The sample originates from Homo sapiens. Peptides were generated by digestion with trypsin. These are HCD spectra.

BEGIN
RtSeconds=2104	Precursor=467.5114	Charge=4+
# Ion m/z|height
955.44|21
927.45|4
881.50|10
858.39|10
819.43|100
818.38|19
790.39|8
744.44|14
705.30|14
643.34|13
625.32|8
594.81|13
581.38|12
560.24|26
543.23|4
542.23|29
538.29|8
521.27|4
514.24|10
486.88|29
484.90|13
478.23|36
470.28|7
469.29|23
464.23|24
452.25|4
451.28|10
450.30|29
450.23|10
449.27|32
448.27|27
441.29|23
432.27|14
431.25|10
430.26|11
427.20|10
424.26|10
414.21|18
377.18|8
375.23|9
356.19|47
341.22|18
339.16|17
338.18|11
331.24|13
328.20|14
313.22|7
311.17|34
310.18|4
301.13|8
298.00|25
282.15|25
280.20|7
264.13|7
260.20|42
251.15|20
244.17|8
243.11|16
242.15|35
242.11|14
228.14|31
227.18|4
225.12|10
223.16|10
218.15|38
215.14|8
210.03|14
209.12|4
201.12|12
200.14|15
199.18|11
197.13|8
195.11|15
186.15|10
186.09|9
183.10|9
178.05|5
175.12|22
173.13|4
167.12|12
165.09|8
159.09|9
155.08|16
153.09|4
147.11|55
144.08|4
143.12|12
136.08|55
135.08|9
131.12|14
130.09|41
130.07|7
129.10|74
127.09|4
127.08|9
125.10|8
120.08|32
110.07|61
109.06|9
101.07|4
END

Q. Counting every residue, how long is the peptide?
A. 17 residues in total.

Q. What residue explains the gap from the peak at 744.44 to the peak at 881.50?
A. They sit 137.06 apart, and that matches histidine (H) (residue mass 137.06).

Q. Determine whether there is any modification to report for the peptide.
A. Nope.

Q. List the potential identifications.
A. IQGGILPGSYHYLHIAK (high)

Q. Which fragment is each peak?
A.
m/z 129.10: y1-H2O
m/z 110.07: imm H
m/z 147.11: y1
m/z 136.08: imm Y
m/z 356.19: b4
m/z 130.09: y1-NH3
m/z 218.15: y2
m/z 242.15: b2
m/z 228.14: GGI internal
m/z 542.23: PGSYH internal
m/z 282.15: b3-NH3
m/z 341.22: GGIL internal
m/z 414.21: HYL internal
m/z 339.16: b4-NH3
m/z 243.11: QGG internal
m/z 200.14: y2-H2O
m/z 328.20: a4
m/z 744.44: y6
m/z 705.30: PGSYHY internal
m/z 242.11: PGS internal
m/z 643.34: y11(2+)
m/z 594.81: y10(2+)
m/z 331.24: y3
m/z 581.38: y5
m/z 201.12: y2-NH3
m/z 338.18: b4-H2O
m/z 881.50: y7
m/z 225.12: b2-NH3
m/z 313.22: y3-H2O
m/z 101.07: imm Q
m/z 452.25: b5-NH3

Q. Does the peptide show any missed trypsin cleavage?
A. The peptide contains none.

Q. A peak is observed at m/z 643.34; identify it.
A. Peak m/z 643.34 -> y11(2+): the last 11 residues (PGSYHYLHIAK), charge 2+.

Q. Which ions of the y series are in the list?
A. y1, y2, y3, y5, y6, y7, y10 and y11.